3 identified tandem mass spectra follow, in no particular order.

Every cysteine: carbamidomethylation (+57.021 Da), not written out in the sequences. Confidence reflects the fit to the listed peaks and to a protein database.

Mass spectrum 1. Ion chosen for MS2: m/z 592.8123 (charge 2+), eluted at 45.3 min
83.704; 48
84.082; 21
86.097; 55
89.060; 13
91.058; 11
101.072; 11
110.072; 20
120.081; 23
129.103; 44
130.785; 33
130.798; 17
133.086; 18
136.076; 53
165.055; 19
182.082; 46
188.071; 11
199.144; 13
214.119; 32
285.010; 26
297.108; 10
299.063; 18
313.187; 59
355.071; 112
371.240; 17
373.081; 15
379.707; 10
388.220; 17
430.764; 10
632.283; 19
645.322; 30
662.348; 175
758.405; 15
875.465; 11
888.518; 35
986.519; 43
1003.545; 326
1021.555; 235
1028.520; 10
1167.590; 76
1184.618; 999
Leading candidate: RHRPDLIDY
Reliability: very strong, 99%
Formula: C52H81N17O15
Share of listed intensity explained: 67%
Bond coverage: 5 of 8
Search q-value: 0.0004
Peak labels: imm L/I at 86.097, imm H at 110.072, imm Y at 136.076, y1 at 182.082, y2 at 297.108, b6-NH3 2+ at 379.707, b6 2+ at 388.220, b5-NH3 at 645.322, b5 at 662.348, b6-NH3 at 758.405, b7 at 888.518, b8-NH3 at 986.519, b8 at 1003.545, y8 at 1028.520, prec at 1184.618

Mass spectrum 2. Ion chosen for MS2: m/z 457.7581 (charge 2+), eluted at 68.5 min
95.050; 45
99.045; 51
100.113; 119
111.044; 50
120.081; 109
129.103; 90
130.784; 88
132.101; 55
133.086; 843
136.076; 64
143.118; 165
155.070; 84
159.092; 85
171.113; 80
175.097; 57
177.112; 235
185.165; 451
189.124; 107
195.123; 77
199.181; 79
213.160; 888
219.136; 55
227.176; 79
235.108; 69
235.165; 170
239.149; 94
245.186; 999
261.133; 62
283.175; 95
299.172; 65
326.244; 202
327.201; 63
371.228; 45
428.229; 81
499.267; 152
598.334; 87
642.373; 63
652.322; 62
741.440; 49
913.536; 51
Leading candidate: AVWAAVQAV
Reliability: strong, 90%
Formula: C43H67N11O11
Share of listed intensity explained: 13%
Bond coverage: 5 of 8
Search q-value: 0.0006
Species: Homo sapiens
Peak labels: a2 at 143.118, imm W at 159.092, b2 at 171.113, y2 at 189.124, y3-H2O at 299.172, b4 at 428.229, b5 at 499.267, b6 at 598.334

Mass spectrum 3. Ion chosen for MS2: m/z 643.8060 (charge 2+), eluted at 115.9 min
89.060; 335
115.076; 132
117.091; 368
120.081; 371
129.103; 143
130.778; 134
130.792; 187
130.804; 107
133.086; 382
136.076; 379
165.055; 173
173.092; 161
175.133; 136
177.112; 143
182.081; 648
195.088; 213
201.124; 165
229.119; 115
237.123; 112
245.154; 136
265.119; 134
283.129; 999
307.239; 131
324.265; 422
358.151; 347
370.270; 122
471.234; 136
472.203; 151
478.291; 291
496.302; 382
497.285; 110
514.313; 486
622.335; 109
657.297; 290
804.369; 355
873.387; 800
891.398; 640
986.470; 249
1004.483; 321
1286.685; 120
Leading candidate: GHYLGEFSITY
Reliability: very strong, 99%
Formula: C61H83N13O18
Share of listed intensity explained: 54%
Bond coverage: 8 of 10
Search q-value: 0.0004
Species: Homo sapiens
Peak labels: imm F at 120.081, imm Y at 136.076, y1 at 182.081, b2 at 195.088, int SI at 201.124, y2-H2O at 265.119, y2 at 283.129, b3 at 358.151, b4 at 471.234, b6 at 657.297, b7 at 804.369, b8-H2O at 873.387, b8 at 891.398, b9-H2O at 986.470, b9 at 1004.483

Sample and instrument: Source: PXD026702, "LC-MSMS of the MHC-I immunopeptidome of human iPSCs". Species: Homo sapiens. Recorded for this sample: strain: Fibro-iPSC; material: cells; treatment: interferon gamma; dose: 40 ng/mL; time: 72 hours; extract: MHC class I immunoprecipitation (W6/32). No protease step here; the peptides were measured undigested. Spectrometer: Q Exactive HF.